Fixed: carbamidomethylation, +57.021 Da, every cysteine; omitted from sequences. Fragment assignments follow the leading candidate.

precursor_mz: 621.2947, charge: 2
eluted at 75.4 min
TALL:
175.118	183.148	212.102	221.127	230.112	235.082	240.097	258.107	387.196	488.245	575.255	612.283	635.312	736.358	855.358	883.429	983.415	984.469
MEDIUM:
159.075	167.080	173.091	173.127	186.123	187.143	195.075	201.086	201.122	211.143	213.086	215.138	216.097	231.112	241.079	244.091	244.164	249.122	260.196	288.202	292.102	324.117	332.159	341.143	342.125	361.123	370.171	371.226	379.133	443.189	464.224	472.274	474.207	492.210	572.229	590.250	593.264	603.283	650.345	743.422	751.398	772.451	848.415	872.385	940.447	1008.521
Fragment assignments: 175.118 (y(1) +R) | 387.196 (y(3) +PD) | 488.245 (y(4) +T) | 635.312 (y(5) +F) | 736.358 (y(6) +T) | 883.429 (y(7) +F) | 984.469 (y(8) +T) | 258.107 (b(2) +QE) | 370.171 (y(3)-NH3) | 240.097 (b(2)-H2O) | 241.079 (b(2)-NH3) | 341.143 (b(3)-H2O) | 342.125 (b(3)-NH3) | 230.112 (a(2)) | 612.283 (precursor-H2O 2+) | 213.086 (int PD) | 221.127 (int TF-CO) | 231.112 (int TF-H2O) | 249.122 (int TF)
Candidate: QETFTFTPDR
How sure: secure, 99%
PTMs: none
Molecular formula: C55H80N14O19
Monoisotopic mass: 1240.5724 Da
Cleavages seen: 7 of 9
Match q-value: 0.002
Order taken from the database: Q1-E2, P8-D9

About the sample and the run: Proteins were digested with trypsin. Run on Q Exactive.